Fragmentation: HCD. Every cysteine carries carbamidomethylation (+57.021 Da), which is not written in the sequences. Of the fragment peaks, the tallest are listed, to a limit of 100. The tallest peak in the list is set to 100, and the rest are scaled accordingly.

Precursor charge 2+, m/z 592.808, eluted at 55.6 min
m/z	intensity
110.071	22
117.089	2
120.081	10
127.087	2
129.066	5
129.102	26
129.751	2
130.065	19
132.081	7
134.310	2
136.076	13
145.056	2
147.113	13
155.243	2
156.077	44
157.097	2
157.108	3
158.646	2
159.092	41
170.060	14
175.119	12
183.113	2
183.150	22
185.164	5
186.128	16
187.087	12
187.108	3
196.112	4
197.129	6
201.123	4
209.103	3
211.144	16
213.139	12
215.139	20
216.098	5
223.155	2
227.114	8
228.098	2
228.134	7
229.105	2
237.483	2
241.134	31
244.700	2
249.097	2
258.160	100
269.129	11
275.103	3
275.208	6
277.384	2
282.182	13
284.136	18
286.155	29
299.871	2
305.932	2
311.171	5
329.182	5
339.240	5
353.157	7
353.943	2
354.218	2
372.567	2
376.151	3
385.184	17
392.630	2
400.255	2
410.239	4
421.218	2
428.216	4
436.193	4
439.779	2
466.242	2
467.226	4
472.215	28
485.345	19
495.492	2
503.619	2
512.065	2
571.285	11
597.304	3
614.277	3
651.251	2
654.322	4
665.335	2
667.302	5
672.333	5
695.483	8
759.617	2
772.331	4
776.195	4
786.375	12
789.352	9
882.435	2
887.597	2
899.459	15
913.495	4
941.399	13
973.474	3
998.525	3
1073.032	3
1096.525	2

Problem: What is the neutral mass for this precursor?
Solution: With 1.00728 as the proton mass, (m/z − 1.00728) × 2 = 1183.601 Da.

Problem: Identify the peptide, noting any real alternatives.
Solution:
- WVLNTVSTGAH (confidence 0.99)

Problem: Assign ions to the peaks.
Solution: 156.077 y_1, 227.114 y_2, 284.136 y_3, 385.184 y_4, 472.215 y_5, 571.285 y_6, 672.333 y_7, 786.375 y_8, 899.459 y_9, 998.525 y_10, 286.155 b_2, 209.103 y_2-H2O, 654.322 y_7-H2O, 882.435 y_9-NH3, 597.304 b_5-NH3, 258.160 a_2, 129.066 internal GA, 183.113 internal TV-H2O, 187.108 internal VS, 201.123 internal TV, 216.098 internal NT, 228.134 internal LN, 311.171 internal LNT-H2O, 329.182 internal LNT, 110.071 H immonium, 159.092 W immonium